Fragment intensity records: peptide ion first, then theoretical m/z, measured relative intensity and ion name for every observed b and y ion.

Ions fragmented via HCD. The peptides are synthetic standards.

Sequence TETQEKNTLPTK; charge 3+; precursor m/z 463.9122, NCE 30
(930.525,669) y8
(801.483,350) y7
(644.841,200) y11 2+
(589.246,210) b5
(580.320,999) y10 2+
(529.796,200) y9 2+
(465.766,100) y8 2+
(460.204,80) b4
(345.213,280) y3
(332.145,130) b3
(231.098,959) b2
(147.113,500) y1

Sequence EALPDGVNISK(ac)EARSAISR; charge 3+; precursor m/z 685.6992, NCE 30
(928.005,80) y17 2+
(871.463,999) y16 2+
(822.937,190) y15 2+
(765.423,290) y14 2+
(760.442,10) y7
(736.913,30) y13 2+
(687.378,210) y12 2+
(630.357,50) y11 2+
(573.815,90) y10 2+
(380.725,10) y7 2+
(314.171,30) b3
(201.087,260) b2
(175.119,30) y1

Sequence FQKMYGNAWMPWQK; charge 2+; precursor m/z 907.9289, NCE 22
(1540.686,140) b12
(1539.724,110) y12
(1411.629,240) y11
(1280.588,360) y10
(1257.554,470) b10
(1126.514,140) b9
(1117.525,280) y9
(1060.503,80) y8
(946.460,70) y7
(940.435,80) b8
(875.423,160) y6
(869.397,40) b7
(834.876,100) b13 2+
(834.395,40) y13 2+
(770.365,480) y12 2+
(755.354,50) b6
(698.333,200) b5
(689.344,210) y5
(558.303,999) y4
(535.270,300) b4
(461.251,40) y3
(404.229,100) b3
(276.134,330) b2
(275.171,100) y2
(147.113,40) y1

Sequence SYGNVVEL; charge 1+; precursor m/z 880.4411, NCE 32
(749.346,60) b7
(620.304,160) b6
(521.235,999) b5
(422.167,659) b4
(360.213,50) y3
(308.124,160) b3
(261.145,50) y2
(251.103,450) b2

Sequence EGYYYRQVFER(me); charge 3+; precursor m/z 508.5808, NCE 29
(697.846,150) y10 2+
(692.373,70) y5
(669.336,210) y9 2+
(587.804,809) y8 2+
(564.314,60) y4
(506.272,999) y7 2+
(465.246,270) y3
(424.741,250) y6 2+
(318.177,50) y2
(233.126,30) y3 2+
(189.135,110) y1
(187.071,20) b2

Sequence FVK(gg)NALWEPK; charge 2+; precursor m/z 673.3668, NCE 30
(1198.658,30) y9
(1102.568,130) b8
(1099.589,639) y8
(973.525,80) b7
(857.452,639) y7
(787.446,70) b6
(743.409,220) y6
(674.362,30) b5
(672.372,170) y5
(603.325,20) b4
(599.833,230) y9 2+
(559.287,230) y4
(550.298,470) y8 2+
(489.282,230) b3
(373.208,160) y3
(247.144,140) b2
(244.166,999) y2
(147.113,80) y1

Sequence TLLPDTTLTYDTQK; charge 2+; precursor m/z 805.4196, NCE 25
(1395.700,70) y12
(1282.616,989) y11
(1185.563,60) y10
(1070.536,70) y9
(969.489,60) y8
(868.441,60) y7
(755.357,110) y6
(698.354,519) y12 2+
(654.309,50) y5
(641.812,999) y11 2+
(491.246,30) y4
(376.219,30) y3
(328.223,180) b3
(215.139,619) b2
(147.113,10) y1

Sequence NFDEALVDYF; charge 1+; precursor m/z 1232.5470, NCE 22
(1067.468,609) b9
(971.436,20) y8
(904.405,579) b8
(856.409,20) y7
(789.378,949) b7
(727.366,60) y6
(690.309,999) b6
(656.329,130) y5
(577.225,440) b5
(543.245,40) y4
(506.188,100) b4
(444.177,20) y3
(377.146,30) b3
(329.150,10) y2
(262.119,50) b2

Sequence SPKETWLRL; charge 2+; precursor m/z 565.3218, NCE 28
(945.552,310) y7
(842.441,30) b7
(817.457,579) y6
(729.357,30) b6
(688.414,420) y5
(587.366,130) y4
(543.277,60) b5
(521.806,539) y8 2+
(499.775,200) b8 2+
(473.279,999) y7 2+
(442.230,180) b4
(401.287,50) y3
(313.187,120) b3
(288.203,70) y2
(185.092,140) b2
(132.102,20) y1

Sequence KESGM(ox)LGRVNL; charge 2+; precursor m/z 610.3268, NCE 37
(1091.551,586) y10
(962.509,999) y9
(875.477,241) y8
(818.455,103) y7
(671.420,689) y6
(662.318,69) b6
(558.336,793) y5
(544.779,103) b10 2+
(501.314,103) y4
(438.224,69) b8 2+
(402.198,34) b4
(345.177,103) b3
(258.145,413) b2
(246.145,138) y2
(132.102,34) y1

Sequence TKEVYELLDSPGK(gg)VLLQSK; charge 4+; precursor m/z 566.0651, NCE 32
(1285.711,40) y11
(1178.594,20) b10
(1170.684,40) y10
(1091.562,20) b9
(1083.652,180) y9
(986.599,110) y8
(976.535,20) b8
(929.578,40) y7
(863.451,270) b7
(787.907,20) b13 2+
(756.443,80) y13 2+
(750.367,390) b6
(699.901,150) y12 2+
(687.440,270) y6
(643.359,160) y11 2+
(621.324,150) b5
(588.372,330) y5
(585.846,270) y10 2+
(542.330,999) y9 2+
(493.803,30) y8 2+
(475.287,310) y4
(465.293,40) y7 2+
(458.261,170) b4
(432.229,20) b7 2+
(429.242,20) y11 3+
(375.687,50) b6 2+
(362.203,140) y3
(359.193,60) b3
(294.689,10) y5 2+
(234.145,200) y2
(230.150,70) b2
(147.113,80) y1

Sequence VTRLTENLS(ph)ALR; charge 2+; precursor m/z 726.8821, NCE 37
(814.442,280) b7
(700.399,260) b6
(571.356,80) b5
(470.309,60) b4
(359.240,230) y3
(357.224,300) b3
(288.203,140) y2
(201.123,210) b2
(175.119,999) y1